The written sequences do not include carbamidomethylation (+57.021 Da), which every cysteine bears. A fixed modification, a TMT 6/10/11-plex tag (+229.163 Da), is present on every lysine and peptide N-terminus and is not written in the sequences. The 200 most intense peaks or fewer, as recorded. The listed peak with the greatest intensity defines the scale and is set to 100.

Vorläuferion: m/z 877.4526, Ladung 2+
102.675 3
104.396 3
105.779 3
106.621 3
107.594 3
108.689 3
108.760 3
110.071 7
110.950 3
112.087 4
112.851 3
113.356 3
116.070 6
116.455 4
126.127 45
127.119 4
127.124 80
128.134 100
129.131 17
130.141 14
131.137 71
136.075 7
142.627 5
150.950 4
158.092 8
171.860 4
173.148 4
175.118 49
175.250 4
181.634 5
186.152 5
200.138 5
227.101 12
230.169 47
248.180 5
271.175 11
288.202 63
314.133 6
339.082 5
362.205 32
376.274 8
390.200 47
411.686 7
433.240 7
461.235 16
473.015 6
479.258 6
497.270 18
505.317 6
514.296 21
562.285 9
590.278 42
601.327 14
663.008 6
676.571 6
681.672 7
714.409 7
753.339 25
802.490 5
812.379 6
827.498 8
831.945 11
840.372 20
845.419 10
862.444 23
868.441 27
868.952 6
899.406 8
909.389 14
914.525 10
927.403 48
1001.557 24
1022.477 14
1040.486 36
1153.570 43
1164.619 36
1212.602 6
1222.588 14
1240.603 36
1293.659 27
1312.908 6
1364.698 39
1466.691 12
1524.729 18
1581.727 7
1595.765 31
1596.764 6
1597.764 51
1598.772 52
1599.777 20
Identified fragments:
y1: 175.118
y2: 288.202
y4: 514.296
y5: 601.327
y6: 714.409
y7: 827.498
y8: 914.525
y9: 1001.557
y10: 1164.619
y11: 1293.659
y12: 1364.698
b1: 390.200
b2: 461.235
b3: 590.278
b4: 753.339
b5: 840.372
b6: 927.403
b7: 1040.486
b8: 1153.570
b9: 1240.603
b11: 1466.691
y1-NH3: 158.092
y2-NH3: 271.175
y4-NH3: 497.270
b6-H2O: 909.389
b7-H2O: 1022.477
b9-H2O: 1222.588
a1: 362.205
a2: 433.240
a3: 562.285
a5: 812.379
a6: 899.406
a9: 1212.602
parent-H2O(2+): 868.441
internal PE: 227.101
internal SPE: 314.133
imm. R-NH3: 112.087
imm. Y: 136.075
whole tag: 230.169
tag reporter: 126.127
tag reporter: 127.119
tag reporter: 127.124
tag reporter: 128.134
tag reporter: 129.131
tag reporter: 130.141
tag reporter: 131.137
Peptide call: CAEYSSLLSPELR
Chance of being right: 0.99
Competing matches: none found
Modified residues: only the fixed ones
Elemental formula: C73[13C]4H125N18[15N]O25S
Matched intensity: 76%
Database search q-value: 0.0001
Source protein: ADP-ribosyl cyclase/cyclic ADP-ribose hydrolase (BST1, A0ABI7YJ19)
Neutral mass: 1752.891 Da

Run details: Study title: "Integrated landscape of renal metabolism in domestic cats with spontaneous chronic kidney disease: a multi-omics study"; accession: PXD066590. Sample source (organism): Felis catus. The sample: material: kidney cortex. Protein digestion was performed with trypsin. The instrument in this experiment was Orbitrap Fusion Lumos.